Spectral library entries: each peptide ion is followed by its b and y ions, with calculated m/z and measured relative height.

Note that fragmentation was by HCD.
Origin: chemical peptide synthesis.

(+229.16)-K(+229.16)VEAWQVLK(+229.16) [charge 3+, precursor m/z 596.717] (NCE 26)
mass = 294.218 | i = 20 | ion = b1++
mass = 343.752 | i = 50 | ion = b2++
mass = 358.747 | i = 30 | ion = y4++
mass = 376.276 | i = 270 | ion = y1
mass = 408.273 | i = 300 | ion = b3++
mass = 443.792 | i = 260 | ion = b4++
mass = 451.787 | i = 30 | ion = y5++
mass = 489.360 | i = 539 | ion = y2
mass = 536.831 | i = 400 | ion = b5++
mass = 588.428 | i = 480 | ion = y3
mass = 600.861 | i = 999 | ion = b6++
mass = 601.361 | i = 490 | ion = y8++
mass = 650.395 | i = 769 | ion = b7++
mass = 706.937 | i = 250 | ion = b8++
mass = 716.487 | i = 210 | ion = y4
mass = 886.576 | i = 70 | ion = b4
mass = 902.566 | i = 130 | ion = y5
mass = 973.603 | i = 90 | ion = y6
mass = 1072.656 | i = 50 | ion = b5
mass = 1102.646 | i = 30 | ion = y7
mass = 1201.714 | i = 20 | ion = y8

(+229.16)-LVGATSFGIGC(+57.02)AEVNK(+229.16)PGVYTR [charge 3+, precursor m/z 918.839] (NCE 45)
mass = 175.119 | i = 360 | ion = y1
mass = 276.167 | i = 80 | ion = y2
mass = 343.254 | i = 999 | ion = b1
mass = 439.230 | i = 90 | ion = y3
mass = 442.323 | i = 410 | ion = b2
mass = 499.344 | i = 460 | ion = b3
mass = 538.298 | i = 40 | ion = y4
mass = 570.381 | i = 410 | ion = b4
mass = 595.320 | i = 80 | ion = y5
mass = 631.875 | i = 30 | ion = y9++
mass = 671.429 | i = 330 | ion = b5
mass = 692.373 | i = 569 | ion = y6
mass = 758.461 | i = 380 | ion = b6
mass = 840.440 | i = 40 | ion = y13++
mass = 905.529 | i = 120 | ion = b7
mass = 962.551 | i = 460 | ion = b8
mass = 1049.630 | i = 80 | ion = y7
mass = 1075.635 | i = 60 | ion = b9
mass = 1132.656 | i = 40 | ion = b10
mass = 1163.673 | i = 110 | ion = y8
mass = 1262.742 | i = 110 | ion = y9
mass = 1391.784 | i = 40 | ion = y10
mass = 1462.822 | i = 40 | ion = y11
mass = 1679.874 | i = 70 | ion = y13

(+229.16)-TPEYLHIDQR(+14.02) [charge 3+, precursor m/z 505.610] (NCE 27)
mass = 189.135 | i = 50 | ion = y1
mass = 317.193 | i = 979 | ion = y2
mass = 331.218 | i = 70 | ion = b1
mass = 341.685 | i = 699 | ion = y5++
mass = 398.227 | i = 110 | ion = y6++
mass = 432.220 | i = 350 | ion = y3
mass = 479.759 | i = 140 | ion = y7++
mass = 485.763 | i = 629 | ion = b6++
mass = 542.305 | i = 120 | ion = b7++
mass = 545.304 | i = 659 | ion = y4
mass = 557.313 | i = 420 | ion = b3
mass = 592.807 | i = 70 | ion = y9++
mass = 599.819 | i = 999 | ion = b8++
mass = 663.848 | i = 40 | ion = b9++
mass = 682.363 | i = 470 | ion = y5
mass = 720.377 | i = 519 | ion = b4
mass = 795.447 | i = 60 | ion = y6
mass = 833.461 | i = 619 | ion = b5

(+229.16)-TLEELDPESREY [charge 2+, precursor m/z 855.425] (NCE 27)
mass = 331.218 | i = 30 | ion = b1
mass = 444.302 | i = 20 | ion = b2
mass = 554.257 | i = 130 | ion = y4
mass = 573.345 | i = 50 | ion = b3
mass = 700.367 | i = 40 | ion = b10++
mass = 702.387 | i = 50 | ion = b4
mass = 764.888 | i = 50 | ion = b11++
mass = 780.352 | i = 999 | ion = y6
mass = 815.471 | i = 50 | ion = b5
mass = 895.379 | i = 20 | ion = y7
mass = 930.498 | i = 979 | ion = b6
mass = 1008.463 | i = 20 | ion = y8
mass = 1137.506 | i = 30 | ion = y9
mass = 1156.594 | i = 80 | ion = b8
mass = 1266.548 | i = 20 | ion = y10
mass = 1379.633 | i = 30 | ion = y11

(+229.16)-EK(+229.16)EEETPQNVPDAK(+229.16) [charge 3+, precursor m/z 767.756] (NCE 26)
mass = 330.200 | i = 100 | ion = y4++
mass = 376.276 | i = 20 | ion = y1
mass = 379.734 | i = 10 | ion = y5++
mass = 423.260 | i = 20 | ion = b3++
mass = 447.313 | i = 130 | ion = y2
mass = 487.782 | i = 30 | ion = b4++
mass = 549.311 | i = 110 | ion = y8++
mass = 552.303 | i = 60 | ion = b5++
mass = 562.340 | i = 20 | ion = y3
mass = 599.835 | i = 10 | ion = y9++
mass = 602.827 | i = 150 | ion = b6++
mass = 659.393 | i = 799 | ion = y4
mass = 715.382 | i = 180 | ion = b8++
mass = 772.404 | i = 539 | ion = b9++
mass = 821.938 | i = 999 | ion = b10++
mass = 872.504 | i = 60 | ion = y6
mass = 927.978 | i = 70 | ion = b12++
mass = 1097.615 | i = 50 | ion = y8
mass = 1103.599 | i = 30 | ion = b5
mass = 1198.663 | i = 10 | ion = y9
mass = 1204.646 | i = 100 | ion = b6
mass = 1429.757 | i = 10 | ion = b8
mass = 1543.800 | i = 10 | ion = b9
mass = 1642.869 | i = 30 | ion = b10

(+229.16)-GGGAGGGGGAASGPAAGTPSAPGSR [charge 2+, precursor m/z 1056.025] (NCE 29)
mass = 175.119 | i = 220 | ion = y1
mass = 262.151 | i = 20 | ion = y2
mass = 287.192 | i = 120 | ion = b1
mass = 319.172 | i = 20 | ion = y3
mass = 344.213 | i = 110 | ion = b2
mass = 401.235 | i = 130 | ion = b3
mass = 416.225 | i = 789 | ion = y4
mass = 472.272 | i = 290 | ion = b4
mass = 487.262 | i = 190 | ion = y5
mass = 529.293 | i = 170 | ion = b5
mass = 574.294 | i = 40 | ion = y6
mass = 586.315 | i = 180 | ion = b6
mass = 643.336 | i = 150 | ion = b7
mass = 671.347 | i = 999 | ion = y7
mass = 700.358 | i = 150 | ion = b8
mass = 757.379 | i = 140 | ion = b9
mass = 772.395 | i = 110 | ion = y8
mass = 828.416 | i = 370 | ion = b10
mass = 829.416 | i = 529 | ion = y9
mass = 899.453 | i = 509 | ion = b11
mass = 900.453 | i = 420 | ion = y10
mass = 912.933 | i = 50 | ion = y24++
mass = 971.490 | i = 70 | ion = y11
mass = 986.485 | i = 460 | ion = b12
mass = 1043.507 | i = 340 | ion = b13
mass = 1068.543 | i = 310 | ion = y12
mass = 1125.565 | i = 430 | ion = y13
mass = 1211.597 | i = 290 | ion = b15
mass = 1212.597 | i = 559 | ion = y14
mass = 1282.634 | i = 420 | ion = b16
mass = 1283.634 | i = 470 | ion = y15
mass = 1339.655 | i = 200 | ion = b17
mass = 1354.671 | i = 100 | ion = y16
mass = 1411.692 | i = 120 | ion = y17
mass = 1440.703 | i = 729 | ion = b18
mass = 1468.714 | i = 130 | ion = y18
mass = 1525.735 | i = 120 | ion = y19
mass = 1582.757 | i = 130 | ion = y20
mass = 1624.788 | i = 140 | ion = b20
mass = 1639.778 | i = 270 | ion = y21
mass = 1695.825 | i = 440 | ion = b21
mass = 1710.815 | i = 60 | ion = y22
mass = 1767.837 | i = 60 | ion = y23
mass = 1824.858 | i = 100 | ion = y24
mass = 1936.931 | i = 90 | ion = b24

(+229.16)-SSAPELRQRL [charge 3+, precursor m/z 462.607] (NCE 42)
mass = 132.102 | i = 30 | ion = y1
mass = 286.685 | i = 999 | ion = y4++
mass = 288.203 | i = 60 | ion = y2
mass = 317.202 | i = 190 | ion = b1
mass = 343.227 | i = 380 | ion = y5++
mass = 404.234 | i = 689 | ion = b2
mass = 416.262 | i = 170 | ion = y3
mass = 456.275 | i = 50 | ion = y7++
mass = 475.271 | i = 869 | ion = b3
mass = 485.780 | i = 40 | ion = b7++
mass = 491.793 | i = 20 | ion = y8++
mass = 535.309 | i = 30 | ion = y9++
mass = 549.809 | i = 40 | ion = b8++
mass = 572.324 | i = 20 | ion = b4
mass = 701.367 | i = 150 | ion = b5
mass = 814.451 | i = 10 | ion = b6
mass = 911.542 | i = 10 | ion = y7

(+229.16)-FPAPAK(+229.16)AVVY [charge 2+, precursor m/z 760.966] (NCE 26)
mass = 281.150 | i = 10 | ion = y2
mass = 377.239 | i = 719 | ion = b1
mass = 474.291 | i = 20 | ion = b2
mass = 488.805 | i = 30 | ion = y7++
mass = 535.842 | i = 80 | ion = b6++
mass = 545.328 | i = 120 | ion = b3
mass = 571.360 | i = 120 | ion = b7++
mass = 572.850 | i = 120 | ion = y9++
mass = 620.895 | i = 609 | ion = b8++
mass = 670.429 | i = 939 | ion = b9++
mass = 808.513 | i = 20 | ion = y5
mass = 976.603 | i = 220 | ion = y7
mass = 1047.640 | i = 30 | ion = y8
mass = 1144.693 | i = 999 | ion = y9

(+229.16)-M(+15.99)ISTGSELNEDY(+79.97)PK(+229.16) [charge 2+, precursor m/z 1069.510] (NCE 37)
mass = 376.276 | i = 340 | ion = y1
mass = 377.206 | i = 230 | ion = b1
mass = 473.328 | i = 999 | ion = y2
mass = 490.290 | i = 70 | ion = b2
mass = 577.322 | i = 60 | ion = b3
mass = 678.369 | i = 20 | ion = b4
mass = 716.358 | i = 330 | ion = y3
mass = 735.391 | i = 20 | ion = b5
mass = 822.423 | i = 20 | ion = b6
mass = 831.385 | i = 80 | ion = y4
mass = 951.465 | i = 40 | ion = b7
mass = 1064.550 | i = 20 | ion = b8
mass = 1074.471 | i = 50 | ion = y6
mass = 1178.592 | i = 10 | ion = b9
mass = 1187.555 | i = 40 | ion = y7
mass = 1316.597 | i = 10 | ion = y8
mass = 1403.629 | i = 20 | ion = y9
mass = 1422.662 | i = 30 | ion = b11
mass = 1460.651 | i = 40 | ion = y10
mass = 1561.698 | i = 20 | ion = y11
mass = 1648.730 | i = 20 | ion = y12
mass = 1761.815 | i = 10 | ion = y13

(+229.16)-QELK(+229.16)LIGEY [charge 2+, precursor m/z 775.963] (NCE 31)
mass = 182.081 | i = 30 | ion = y1
mass = 358.229 | i = 180 | ion = b1
mass = 368.145 | i = 10 | ion = y3
mass = 479.310 | i = 300 | ion = b4++
mass = 481.229 | i = 20 | ion = y4
mass = 487.271 | i = 210 | ion = b2
mass = 535.852 | i = 669 | ion = b5++
mass = 592.394 | i = 999 | ion = b6++
mass = 600.355 | i = 110 | ion = b3
mass = 620.905 | i = 310 | ion = b7++
mass = 685.426 | i = 869 | ion = b8++
mass = 951.571 | i = 100 | ion = y6
mass = 957.613 | i = 60 | ion = b4
mass = 1064.655 | i = 130 | ion = y7
mass = 1070.697 | i = 40 | ion = b5
mass = 1183.781 | i = 20 | ion = b6
mass = 1193.698 | i = 130 | ion = y8
mass = 1240.803 | i = 10 | ion = b7

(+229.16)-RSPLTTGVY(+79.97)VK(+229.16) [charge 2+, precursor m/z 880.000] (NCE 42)
mass = 376.276 | i = 999 | ion = y1
mass = 386.271 | i = 769 | ion = b1
mass = 471.782 | i = 90 | ion = b7++
mass = 473.303 | i = 210 | ion = b2
mass = 475.344 | i = 290 | ion = y2
mass = 521.316 | i = 90 | ion = b8++
mass = 570.356 | i = 30 | ion = b3
mass = 642.831 | i = 40 | ion = b9++
mass = 683.440 | i = 110 | ion = b4
mass = 718.374 | i = 160 | ion = y3
mass = 784.488 | i = 40 | ion = b5
mass = 874.464 | i = 150 | ion = y5
mass = 885.536 | i = 40 | ion = b6
mass = 942.557 | i = 50 | ion = b7
mass = 975.511 | i = 70 | ion = y6
mass = 1041.625 | i = 40 | ion = b8
mass = 1076.559 | i = 40 | ion = y7
mass = 1383.724 | i = 10 | ion = b10

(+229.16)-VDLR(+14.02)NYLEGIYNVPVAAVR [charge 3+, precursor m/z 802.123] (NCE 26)
mass = 175.119 | i = 140 | ion = y1
mass = 306.695 | i = 40 | ion = y6++
mass = 329.239 | i = 30 | ion = b1
mass = 364.237 | i = 50 | ion = b4++
mass = 416.262 | i = 30 | ion = y4
mass = 421.258 | i = 40 | ion = b5++
mass = 444.266 | i = 999 | ion = b2
mass = 502.790 | i = 50 | ion = b6++
mass = 559.332 | i = 50 | ion = b7++
mass = 612.383 | i = 529 | ion = y6
mass = 623.853 | i = 380 | ion = b8++
mass = 644.356 | i = 30 | ion = y12++
mass = 652.364 | i = 70 | ion = b9++
mass = 708.906 | i = 320 | ion = b10++
mass = 711.451 | i = 70 | ion = y7
mass = 782.430 | i = 40 | ion = y14++
mass = 790.438 | i = 250 | ion = b11++
mass = 825.494 | i = 190 | ion = y8
mass = 839.452 | i = 30 | ion = y15++
mass = 847.459 | i = 280 | ion = b12++
mass = 896.993 | i = 539 | ion = b13++
mass = 981.052 | i = 919 | ion = y17++
mass = 988.557 | i = 170 | ion = y9
mass = 1038.565 | i = 40 | ion = y18++
mass = 1066.091 | i = 50 | ion = b17++
mass = 1158.663 | i = 140 | ion = y11
mass = 1287.706 | i = 40 | ion = y12

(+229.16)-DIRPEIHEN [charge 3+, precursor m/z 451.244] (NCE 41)
mass = 133.061 | i = 110 | ion = y1
mass = 307.695 | i = 80 | ion = b3++
mass = 345.197 | i = 460 | ion = b1
mass = 356.221 | i = 60 | ion = b4++
mass = 399.162 | i = 20 | ion = y3
mass = 420.742 | i = 999 | ion = b5++
mass = 458.281 | i = 80 | ion = b2
mass = 477.285 | i = 90 | ion = b6++
mass = 545.814 | i = 60 | ion = b7++
mass = 614.382 | i = 20 | ion = b3
mass = 840.478 | i = 100 | ion = b5
mass = 953.562 | i = 30 | ion = b6